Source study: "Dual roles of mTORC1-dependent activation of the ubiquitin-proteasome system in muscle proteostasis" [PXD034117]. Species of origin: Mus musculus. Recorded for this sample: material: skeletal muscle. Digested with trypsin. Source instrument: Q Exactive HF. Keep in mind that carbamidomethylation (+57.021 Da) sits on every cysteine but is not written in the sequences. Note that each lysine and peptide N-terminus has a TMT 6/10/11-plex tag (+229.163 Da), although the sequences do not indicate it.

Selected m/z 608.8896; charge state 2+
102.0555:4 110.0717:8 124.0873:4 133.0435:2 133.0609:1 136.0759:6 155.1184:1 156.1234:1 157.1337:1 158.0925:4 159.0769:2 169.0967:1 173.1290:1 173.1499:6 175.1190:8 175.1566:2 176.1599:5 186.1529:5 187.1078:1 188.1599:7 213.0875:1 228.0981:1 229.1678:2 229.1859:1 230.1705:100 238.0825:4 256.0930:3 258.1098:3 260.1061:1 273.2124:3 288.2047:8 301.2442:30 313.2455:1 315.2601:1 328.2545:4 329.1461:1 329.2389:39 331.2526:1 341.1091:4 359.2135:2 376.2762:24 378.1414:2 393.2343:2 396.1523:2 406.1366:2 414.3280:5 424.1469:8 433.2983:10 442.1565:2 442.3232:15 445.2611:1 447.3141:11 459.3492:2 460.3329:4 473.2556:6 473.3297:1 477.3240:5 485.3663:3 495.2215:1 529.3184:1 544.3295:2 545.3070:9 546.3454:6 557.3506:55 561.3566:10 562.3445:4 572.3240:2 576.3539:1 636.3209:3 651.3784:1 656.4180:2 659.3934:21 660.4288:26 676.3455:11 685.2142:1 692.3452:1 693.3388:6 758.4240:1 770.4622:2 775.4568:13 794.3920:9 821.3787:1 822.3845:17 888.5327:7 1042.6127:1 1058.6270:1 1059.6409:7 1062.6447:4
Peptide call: VIDVQGK, probability 99%
Modified residues: only the fixed ones | Molecular formula: C49[13C]8H99N11[15N]2O15 | Theoretical neutral mass: 1215.7593 Da | Cleavages seen: 6 of 6 | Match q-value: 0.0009 | Species: Mus musculus | Residues whose order the peaks leave open: none
Fragment ions:
  376.2762 y1 +K
  433.2983 y2 +G
  561.3566 y3 +Q
  660.4288 y4 +V
  775.4568 y5 +D
  888.5327 y6 +I
  329.2389 b1 +V
  442.3232 b2 +I
  557.3506 b3 +D
  656.4180 b4 +V
  544.3295 y3-NH3
  758.4240 y5-NH3
  301.2442 a1
  414.3280 a2
  230.1705 intact tag